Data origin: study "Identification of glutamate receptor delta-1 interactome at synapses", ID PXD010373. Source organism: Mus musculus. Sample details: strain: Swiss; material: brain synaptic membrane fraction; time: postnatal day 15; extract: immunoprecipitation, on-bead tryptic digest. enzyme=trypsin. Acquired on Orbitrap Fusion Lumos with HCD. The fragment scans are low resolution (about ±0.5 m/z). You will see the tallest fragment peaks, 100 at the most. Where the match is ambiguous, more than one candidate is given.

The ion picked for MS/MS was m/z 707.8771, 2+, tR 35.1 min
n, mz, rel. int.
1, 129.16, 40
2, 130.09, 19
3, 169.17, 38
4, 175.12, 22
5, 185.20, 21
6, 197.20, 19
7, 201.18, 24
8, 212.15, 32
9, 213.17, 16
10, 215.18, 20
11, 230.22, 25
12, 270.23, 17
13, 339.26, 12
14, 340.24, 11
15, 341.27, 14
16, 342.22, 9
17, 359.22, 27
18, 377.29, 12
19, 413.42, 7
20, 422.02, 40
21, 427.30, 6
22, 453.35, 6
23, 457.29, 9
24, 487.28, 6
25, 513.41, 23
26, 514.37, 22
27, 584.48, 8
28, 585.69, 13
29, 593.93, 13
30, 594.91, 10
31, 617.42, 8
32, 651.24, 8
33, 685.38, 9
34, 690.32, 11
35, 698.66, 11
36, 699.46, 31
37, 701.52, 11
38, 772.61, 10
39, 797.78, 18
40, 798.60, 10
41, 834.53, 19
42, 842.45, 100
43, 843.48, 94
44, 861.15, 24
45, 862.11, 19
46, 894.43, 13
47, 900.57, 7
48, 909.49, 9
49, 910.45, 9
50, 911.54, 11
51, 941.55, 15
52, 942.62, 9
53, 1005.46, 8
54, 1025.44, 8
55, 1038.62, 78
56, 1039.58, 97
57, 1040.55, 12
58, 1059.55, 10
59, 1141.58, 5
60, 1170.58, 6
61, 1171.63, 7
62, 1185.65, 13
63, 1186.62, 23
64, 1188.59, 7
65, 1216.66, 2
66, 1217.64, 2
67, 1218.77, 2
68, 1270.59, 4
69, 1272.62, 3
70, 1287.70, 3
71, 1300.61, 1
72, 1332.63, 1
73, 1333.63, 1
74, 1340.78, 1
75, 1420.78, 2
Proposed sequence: QTFPVPQNISQR
Reliability: firm
Molecular formula: C62H99N19O19; Explained intensity: 32%; Bond coverage: 7 of 11; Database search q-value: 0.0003; Source protein: Glutamate receptor ionotropic, delta-2 (Grid2, Q61625); Species: Mus musculus; Order taken from the database: Q1-T2, P6-Q7, N8-I9, S10-Q11
What each peak is:
175.12  y1
212.15  b2-H2O
230.22  b2
359.22  b3-H2O
377.29  b3
422.02  y7++
457.29  b4-NH3
584.48  y10-H2O++
617.42  y5
842.45  y7
894.43  b8-H2O
941.55  y8
942.62  y8 iso1
1025.44  b9
1038.62  y9
1185.65  y10